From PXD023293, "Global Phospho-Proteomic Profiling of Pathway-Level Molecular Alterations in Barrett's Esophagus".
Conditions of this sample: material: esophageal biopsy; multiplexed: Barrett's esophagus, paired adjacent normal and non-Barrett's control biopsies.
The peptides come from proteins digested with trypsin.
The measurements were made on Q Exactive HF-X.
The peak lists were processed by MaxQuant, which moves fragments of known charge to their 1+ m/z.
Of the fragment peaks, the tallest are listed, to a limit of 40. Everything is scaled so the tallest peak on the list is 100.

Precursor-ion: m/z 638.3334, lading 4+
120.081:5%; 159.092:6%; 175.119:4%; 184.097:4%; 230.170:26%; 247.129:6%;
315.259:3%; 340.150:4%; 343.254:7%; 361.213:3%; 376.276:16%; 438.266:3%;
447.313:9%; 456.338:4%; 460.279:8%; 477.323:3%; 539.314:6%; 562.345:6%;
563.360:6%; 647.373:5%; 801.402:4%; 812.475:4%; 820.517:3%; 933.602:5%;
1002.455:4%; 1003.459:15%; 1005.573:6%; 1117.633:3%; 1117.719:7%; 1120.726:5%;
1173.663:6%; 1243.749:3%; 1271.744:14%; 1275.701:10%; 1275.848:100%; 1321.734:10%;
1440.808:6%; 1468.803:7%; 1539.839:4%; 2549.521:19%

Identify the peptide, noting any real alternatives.
(tmt)-MVPEDIK(tmt)PC(cam)C(cam)NWDAK(tmt) - 0.99

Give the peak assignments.
159.092 imm(W)
230.170 whole tag
361.213 b1
376.276 y1
447.313 y2
460.279 b2
562.345 y3
801.402 b5
1243.749 a7
1271.744 b7

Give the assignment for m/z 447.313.
At m/z 447.313: y2, corresponding to the last 2 residues (AK), charge 1+.

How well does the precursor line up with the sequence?
m/z calculated: 638.3335. Resulting error: -0.2 ppm.

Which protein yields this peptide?
Helicase MOV-10 (MOV10, Q9HCE1), residues 587 to 601.